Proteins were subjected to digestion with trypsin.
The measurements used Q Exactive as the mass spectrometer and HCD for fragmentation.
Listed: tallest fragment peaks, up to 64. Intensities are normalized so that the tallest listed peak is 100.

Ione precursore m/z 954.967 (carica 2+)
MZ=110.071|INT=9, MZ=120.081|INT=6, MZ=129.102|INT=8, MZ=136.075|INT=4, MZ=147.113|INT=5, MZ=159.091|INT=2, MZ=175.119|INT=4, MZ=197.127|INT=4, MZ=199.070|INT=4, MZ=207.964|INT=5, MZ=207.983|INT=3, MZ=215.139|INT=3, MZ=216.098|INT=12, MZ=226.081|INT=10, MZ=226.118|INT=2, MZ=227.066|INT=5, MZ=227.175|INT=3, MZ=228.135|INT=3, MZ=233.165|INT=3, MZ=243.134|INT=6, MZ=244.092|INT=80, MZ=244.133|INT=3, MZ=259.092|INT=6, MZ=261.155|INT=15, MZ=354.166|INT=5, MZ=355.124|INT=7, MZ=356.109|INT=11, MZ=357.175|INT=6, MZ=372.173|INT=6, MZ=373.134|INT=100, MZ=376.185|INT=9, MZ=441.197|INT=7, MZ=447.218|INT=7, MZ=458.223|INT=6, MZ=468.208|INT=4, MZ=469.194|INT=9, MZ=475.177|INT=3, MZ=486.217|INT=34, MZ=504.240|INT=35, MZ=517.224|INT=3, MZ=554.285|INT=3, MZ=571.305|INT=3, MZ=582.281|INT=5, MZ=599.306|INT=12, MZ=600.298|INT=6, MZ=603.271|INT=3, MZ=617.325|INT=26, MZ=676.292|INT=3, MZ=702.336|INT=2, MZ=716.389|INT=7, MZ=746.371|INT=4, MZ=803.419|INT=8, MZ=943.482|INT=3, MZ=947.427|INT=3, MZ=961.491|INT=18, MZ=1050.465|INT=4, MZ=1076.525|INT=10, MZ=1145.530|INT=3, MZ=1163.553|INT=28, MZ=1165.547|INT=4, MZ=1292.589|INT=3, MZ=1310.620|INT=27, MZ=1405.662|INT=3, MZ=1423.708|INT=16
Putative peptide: NEEILFSDGTSVLGADNK 80%; NEEIIFSDGTSVLGADNK 15%
These differ only by I and L, which have the same mass.
Precursor neutral mass: 1907.919 Da
Fragment ions (top candidate): 120.081 imm(F) | 129.102 y1-H2O+ | 147.113 y1+ | 215.139 int EI-CO | 216.098 a2+ | 226.081 b2-H2O+ | 227.066 b2-NH3+ | 227.175 int IL | 243.134 int EI | 244.092 b2+ | 244.133 y2-NH3+ | 259.092 int EE | 261.155 y2+ | 354.166 int EEI-H2O | 355.124 b3-H2O+ | 356.109 b3-NH3+ | 357.175 int LGAD | 372.173 int EEI | 373.134 b3+ | 376.185 y3+ | 447.218 y4+ | 458.223 a4+ | 468.208 b4-H2O+ | 469.194 b4-NH3+ | 486.217 b4+ | 504.240 y5+ | 571.305 a5+ | 582.281 y12++ | 599.306 b5+ | 600.298 y6-NH3+ | 617.325 y6+ | 716.389 y7+ | 746.371 b6+ | 803.419 y8+ | 943.482 y10-H2O+ | 961.491 y10+ | 1076.525 y11+ | 1145.530 y12-H2O+ | 1163.553 y12+ | 1292.589 b12+ | 1310.620 y13+ | 1405.662 b13+ | 1423.708 y14+